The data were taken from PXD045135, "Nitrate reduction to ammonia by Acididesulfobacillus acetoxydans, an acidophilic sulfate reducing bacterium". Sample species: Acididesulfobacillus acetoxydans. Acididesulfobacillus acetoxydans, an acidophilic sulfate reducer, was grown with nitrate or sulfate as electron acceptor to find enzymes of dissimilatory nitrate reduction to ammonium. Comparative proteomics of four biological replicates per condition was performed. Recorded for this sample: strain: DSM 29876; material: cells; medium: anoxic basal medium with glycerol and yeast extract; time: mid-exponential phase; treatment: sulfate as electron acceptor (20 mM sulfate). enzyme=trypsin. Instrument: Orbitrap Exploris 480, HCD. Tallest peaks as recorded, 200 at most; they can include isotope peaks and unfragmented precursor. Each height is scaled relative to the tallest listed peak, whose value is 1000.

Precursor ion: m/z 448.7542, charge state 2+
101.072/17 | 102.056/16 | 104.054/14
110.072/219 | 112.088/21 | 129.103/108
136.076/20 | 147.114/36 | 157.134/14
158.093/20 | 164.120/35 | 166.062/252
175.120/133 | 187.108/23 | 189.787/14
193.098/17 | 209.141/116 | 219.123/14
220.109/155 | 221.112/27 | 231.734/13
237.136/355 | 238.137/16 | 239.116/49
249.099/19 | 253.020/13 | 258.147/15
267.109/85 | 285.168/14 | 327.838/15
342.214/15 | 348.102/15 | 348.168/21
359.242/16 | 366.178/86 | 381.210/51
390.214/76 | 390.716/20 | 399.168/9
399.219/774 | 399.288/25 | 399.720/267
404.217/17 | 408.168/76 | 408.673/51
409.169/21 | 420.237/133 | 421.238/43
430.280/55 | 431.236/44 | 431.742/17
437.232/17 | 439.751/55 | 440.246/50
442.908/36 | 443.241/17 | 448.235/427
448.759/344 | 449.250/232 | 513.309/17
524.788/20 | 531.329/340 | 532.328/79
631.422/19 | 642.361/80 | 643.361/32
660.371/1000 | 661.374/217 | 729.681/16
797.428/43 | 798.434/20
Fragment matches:
* 175.120 = y1
* 359.242 = y3
* 430.280 = y4
* 531.329 = y5
* 660.371 = y6
* 797.428 = y7
* 399.219 = y7(2+)
* 237.136 = b2
* 366.178 = b3
* 158.093 = y1-NH3
* 342.214 = y3-NH3
* 642.361 = y6-H2O
* 390.214 = y7-H2O(2+)
* 219.123 = b2-H2O
* 348.168 = b3-H2O
* 209.141 = a2
* 439.751 = p-H2O(2+)
* 239.116 = internal-HE-CO
* 249.099 = internal-HE-H2O
* 267.109 = internal-HE
* 102.056 = imm E
* 110.072 = imm H
* 112.088 = imm R-NH3
* 238.137 = b2 M+1
* 390.716 = y7-H2O(2+) M+1
* 399.720 = y7(2+) M+1
* 532.328 = y5 M+1
* 643.361 = y6-H2O M+1
* 661.374 = y6 M+1
* 798.434 = y7 M+1
Proposed sequence: VHETALAR, probability 0.99
Modifications: none
Calculated monoisotopic mass: 895.4876 Da
Precursor error: +7.0 ppm
Bond coverage: 6 of 7
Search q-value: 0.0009
Species: Acididesulfobacillus acetoxydans
Specificity: one end was not made by the enzyme
Residues whose order the peaks leave open: L6-A7